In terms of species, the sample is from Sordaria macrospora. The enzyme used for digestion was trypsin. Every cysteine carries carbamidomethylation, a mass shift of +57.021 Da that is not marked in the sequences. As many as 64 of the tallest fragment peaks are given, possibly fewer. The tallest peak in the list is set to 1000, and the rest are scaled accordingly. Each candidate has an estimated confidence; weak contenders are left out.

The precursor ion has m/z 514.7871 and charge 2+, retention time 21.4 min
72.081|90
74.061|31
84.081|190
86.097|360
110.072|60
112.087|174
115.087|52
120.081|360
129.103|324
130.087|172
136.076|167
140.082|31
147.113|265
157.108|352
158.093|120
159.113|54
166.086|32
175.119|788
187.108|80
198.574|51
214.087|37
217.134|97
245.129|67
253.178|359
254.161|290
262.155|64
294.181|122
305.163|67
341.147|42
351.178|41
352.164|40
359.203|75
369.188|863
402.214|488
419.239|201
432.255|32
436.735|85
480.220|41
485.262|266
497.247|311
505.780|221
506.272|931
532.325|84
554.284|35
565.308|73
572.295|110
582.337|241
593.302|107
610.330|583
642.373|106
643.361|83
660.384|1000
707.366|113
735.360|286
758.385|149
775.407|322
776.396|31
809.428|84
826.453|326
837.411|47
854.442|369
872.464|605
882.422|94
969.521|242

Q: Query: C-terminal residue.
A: Arginine, symbol R.

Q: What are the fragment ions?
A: 175.119 y1, 419.239 y3, 532.325 y4, 660.384 y5, 775.407 y6, 872.464 y7, 436.735 y7++, 254.161 b2, 369.188 b3, 497.247 b4, 610.330 b5, 157.108 y1-H2O, 158.093 y1-NH3, 305.163 y2-NH3, 402.214 y3-NH3, 643.361 y5-NH3, 758.385 y6-NH3, 351.178 b3-H2O, 352.164 b3-NH3, 480.220 b4-NH3, 593.302 b5-NH3, 582.337 a5, 505.780 p-H2O++, 506.272 p-NH3++, 217.134 int(PF-CO), 245.129 int(PF), 341.147 int(PDQ), 86.097 immonium L/I, 112.087 immonium R-NH3, 120.081 immonium F

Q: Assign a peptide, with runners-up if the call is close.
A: RPDQIPFR
Certainty: 99%

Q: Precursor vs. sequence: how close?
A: The calculated m/z comes out at 514.7854, for an error of +3.2 ppm.

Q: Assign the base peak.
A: The peak at m/z 660.384 is y5: the last 5 residues (QIPFR), charge 1+.

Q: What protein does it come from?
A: ANP1 protein (SMACR_05540, A0A8S8ZTX1), residues 180 to 187.

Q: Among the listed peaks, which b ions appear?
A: b2, b3, b4 and b5.